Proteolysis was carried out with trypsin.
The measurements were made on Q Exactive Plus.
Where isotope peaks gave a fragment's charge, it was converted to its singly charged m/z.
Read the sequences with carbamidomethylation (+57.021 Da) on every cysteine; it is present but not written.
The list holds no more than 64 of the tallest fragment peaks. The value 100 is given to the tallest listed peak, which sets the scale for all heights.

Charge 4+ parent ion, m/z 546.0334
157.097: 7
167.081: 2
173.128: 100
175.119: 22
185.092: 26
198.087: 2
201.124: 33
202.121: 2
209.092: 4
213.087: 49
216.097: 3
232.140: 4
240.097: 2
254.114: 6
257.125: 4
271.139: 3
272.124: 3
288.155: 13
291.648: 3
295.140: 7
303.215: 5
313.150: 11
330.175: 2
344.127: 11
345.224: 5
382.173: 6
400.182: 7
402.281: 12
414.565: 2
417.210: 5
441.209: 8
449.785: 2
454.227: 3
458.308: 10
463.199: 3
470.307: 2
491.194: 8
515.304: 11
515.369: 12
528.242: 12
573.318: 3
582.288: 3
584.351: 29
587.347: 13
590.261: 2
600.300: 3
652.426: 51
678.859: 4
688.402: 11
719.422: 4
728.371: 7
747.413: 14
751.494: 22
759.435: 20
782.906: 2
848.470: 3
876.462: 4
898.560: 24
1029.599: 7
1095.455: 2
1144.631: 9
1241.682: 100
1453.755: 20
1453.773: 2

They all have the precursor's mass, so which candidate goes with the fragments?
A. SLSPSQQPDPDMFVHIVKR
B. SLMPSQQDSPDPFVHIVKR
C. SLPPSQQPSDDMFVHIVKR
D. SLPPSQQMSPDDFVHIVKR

Select A (SLSPSQQPDPDMFVHIVKR). A count of matched b and y ions gives 18 for A, 9 for B, 12 for C and 9 for D.

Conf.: near certain, 99%
Assigned peaks:
m/z 157.097: internal-SP-CO
m/z 167.081: internal-SP-H2O
m/z 173.128: a2
m/z 175.119: y1
m/z 185.092: internal-SP
m/z 198.087: internal-SQ-H2O
m/z 201.124: b2
m/z 213.087: internal-PD
m/z 216.097: internal-SQ
m/z 254.114: internal-SPS-H2O
m/z 257.125: internal-QQ
m/z 272.124: internal-SPS
m/z 288.155: b3
m/z 295.140: internal-PSQ-H2O
m/z 303.215: y2
m/z 313.150: internal-PSQ
m/z 344.127: internal-PDM
m/z 400.182: internal-SPSQ
m/z 402.281: y3
m/z 414.565: y10+++
m/z 441.209: internal-PSQQ
m/z 449.785: y7++
m/z 454.227: b5-H2O
m/z 491.194: internal-PDMF
m/z 515.304: y8++
m/z 515.369: y4
m/z 582.288: b6-H2O
m/z 590.261: internal-PDMFV
m/z 600.300: b6
m/z 652.426: y5
m/z 678.859: y11++
m/z 751.494: y6
m/z 782.906: y13-NH3++
m/z 898.560: y7
m/z 1029.599: y8
m/z 1144.631: y9
m/z 1241.682: y10
m/z 1453.755: y12